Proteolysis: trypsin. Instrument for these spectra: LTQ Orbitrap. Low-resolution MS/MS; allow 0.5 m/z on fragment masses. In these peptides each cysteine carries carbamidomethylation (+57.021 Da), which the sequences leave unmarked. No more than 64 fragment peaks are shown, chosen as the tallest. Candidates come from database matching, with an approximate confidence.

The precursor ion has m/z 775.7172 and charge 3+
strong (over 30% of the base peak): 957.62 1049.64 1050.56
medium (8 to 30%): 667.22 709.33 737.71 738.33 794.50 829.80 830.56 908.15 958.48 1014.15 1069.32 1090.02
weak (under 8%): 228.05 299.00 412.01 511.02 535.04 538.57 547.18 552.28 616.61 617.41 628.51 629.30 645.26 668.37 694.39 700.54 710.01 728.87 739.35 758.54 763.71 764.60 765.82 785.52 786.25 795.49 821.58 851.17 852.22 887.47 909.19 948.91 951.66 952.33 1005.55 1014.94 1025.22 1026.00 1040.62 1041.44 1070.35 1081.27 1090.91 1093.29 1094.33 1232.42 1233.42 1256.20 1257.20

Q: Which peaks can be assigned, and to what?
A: 667.22 -> y5, 851.17 -> y7 +LA, 908.15 -> y8 +G, 1093.29 -> y10 +GQ, 547.18 -> y10++, 628.51 -> y11++ +Y, 957.62 -> y17++, 1014.15 -> y18++ +I, 1049.64 -> y19++ +A, 228.05 -> b2 +NI, 299.00 -> b3 +A, 412.01 -> b4 +I, 511.02 -> b5 +V, 1069.32 -> b10, 1232.42 -> b11 +Y, 616.61 -> b11++, 709.33 -> b13++ +GQ, 794.50 -> b15++ +GL, 829.80 -> b16++ +A, 887.47 -> b17++ +D, 1090.02 -> b20++ +EFE, 737.71 -> b14++ or y20+++, 668.37 -> y5 isotope, 852.22 -> y7 isotope, 909.19 -> y8 isotope, 1070.35 -> b10 isotope, 1094.33 -> y10 isotope, 1233.42 -> b11 isotope

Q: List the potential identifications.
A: NIAIVDDRTAYGQGLADEFEK, probability 0.99

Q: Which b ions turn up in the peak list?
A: b2, b3, b4, b5, b10, b11, b13, b15, b16, b17 and b20.

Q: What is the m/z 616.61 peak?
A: Identity of m/z 616.61: b11++ - the first 11 residues (NIAIVDDRTAY), charge 2+.

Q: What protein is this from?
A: ABC transporter substrate-binding protein (GJQ57_18930, A0A7X2HQC3, Ralstonia pickettii), residues 168 to 188 (not unique: other genes encoding it, 2).